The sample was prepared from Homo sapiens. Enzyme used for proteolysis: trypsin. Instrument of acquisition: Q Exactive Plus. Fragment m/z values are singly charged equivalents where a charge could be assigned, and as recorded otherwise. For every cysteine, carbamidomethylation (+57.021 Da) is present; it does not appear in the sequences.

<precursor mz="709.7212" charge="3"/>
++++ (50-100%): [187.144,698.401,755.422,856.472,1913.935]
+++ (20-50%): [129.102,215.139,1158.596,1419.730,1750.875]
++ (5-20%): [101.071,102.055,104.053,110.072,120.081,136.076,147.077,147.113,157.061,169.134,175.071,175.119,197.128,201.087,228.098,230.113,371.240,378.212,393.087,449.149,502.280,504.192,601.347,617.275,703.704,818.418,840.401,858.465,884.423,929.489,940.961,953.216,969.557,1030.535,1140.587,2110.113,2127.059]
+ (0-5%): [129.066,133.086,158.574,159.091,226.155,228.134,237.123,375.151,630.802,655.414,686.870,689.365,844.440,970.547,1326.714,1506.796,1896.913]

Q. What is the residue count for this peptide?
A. 20 residues.

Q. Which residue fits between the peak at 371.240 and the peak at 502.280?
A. A residue mass of 131.040, that of methionine (M), matches the observed gap of 131.040.

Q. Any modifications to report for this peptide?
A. Negative.

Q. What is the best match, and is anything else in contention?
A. SSAEELKLATQLTGPVMPVR
How sure: 99%

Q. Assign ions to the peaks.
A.
y6 698.401
y7 755.422
y8 856.472
int. LT-28 187.144
int. LT 215.139
b11 1158.596
b11-18 1140.587
y4 502.280
y3 371.240
b9 929.489
b8 858.465
y5 601.347
y9 969.557
b3-18 228.098
imm. Q 101.071
int. PV-28 169.134
b2 175.071
int. PV 197.128
imm. M 104.053
b10 1030.535
y1 175.119
a2 147.077
b6 617.275
int. TQ 230.113
imm. E 102.055
int. AE 201.087
b5 504.192
b2-18 157.061
y7^2 378.212
b4 375.151
b13^2 686.870

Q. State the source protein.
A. Large ribosomal subunit protein eL13 (RPL13, P26373), residues 139 to 158.